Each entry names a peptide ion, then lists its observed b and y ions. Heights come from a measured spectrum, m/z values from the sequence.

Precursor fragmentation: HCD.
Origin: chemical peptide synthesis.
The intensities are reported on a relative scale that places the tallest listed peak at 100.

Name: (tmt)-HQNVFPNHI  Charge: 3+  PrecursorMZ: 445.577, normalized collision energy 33
132.102,2 "y1"
184.118,4 "b1^2"
240.632,3 "y4^2"
248.147,30 "b2^2"
269.161,31 "y2"
305.169,100 "b3^2"
314.166,1 "y5^2"
354.703,28 "b4^2"
367.229,45 "b1"
383.204,8 "y3"
428.237,6 "b5^2"
480.257,30 "y4"
495.288,13 "b2"
533.785,1 "b7^2"
609.331,20 "b3"
627.325,14 "y5"
708.399,10 "b4"
726.393,2 "y6"
840.436,1 "y7"
855.467,6 "b5"

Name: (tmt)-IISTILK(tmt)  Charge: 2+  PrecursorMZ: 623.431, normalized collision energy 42
343.254,100 "b1"
376.276,68 "y1"
456.338,35 "b2"
489.360,51 "y2"
543.370,26 "b3"
602.444,23 "y3"
644.418,33 "b4"
703.492,21 "y4"
757.502,22 "b5"
790.524,33 "y5"
870.586,8 "b6"
903.608,33 "y6"

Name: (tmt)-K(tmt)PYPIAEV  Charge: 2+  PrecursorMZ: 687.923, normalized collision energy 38
118.086,2 "y1"
247.129,2 "y2"
318.166,3 "y3"
472.802,25 "b4^2"
528.303,14 "y5"
529.344,100 "b5^2"
564.863,63 "b6^2"
587.428,48 "b1"
629.384,42 "b7^2"
684.481,2 "b2"
788.419,5 "y7"
847.544,20 "b3"
944.597,1 "b4"
1057.681,5 "b5"
1128.718,2 "b6"

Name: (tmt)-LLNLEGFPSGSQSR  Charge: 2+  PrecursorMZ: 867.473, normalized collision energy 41
175.119,32 "y1"
262.151,9 "y2"
343.254,100 "b1"
390.210,6 "y3"
456.338,43 "b2"
477.242,5 "y4"
534.263,10 "y5"
570.381,67 "b3"
621.295,4 "y6"
683.465,23 "b4"
718.348,33 "y7"
812.508,26 "b5"
865.416,7 "y8"
869.529,39 "b6"
922.438,49 "y9"
1016.598,16 "b7"
1051.480,17 "y10"
1164.564,12 "y11"
1278.607,17 "y12"
1391.691,18 "y13"

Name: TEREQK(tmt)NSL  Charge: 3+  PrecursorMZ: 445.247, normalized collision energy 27
132.102,23 "y1"
219.134,27 "y2"
231.098,9 "b2"
501.283,98 "b6^2"
552.322,31 "y7^2"
558.304,100 "b7^2"
601.820,57 "b8^2"
616.843,9 "y8^2"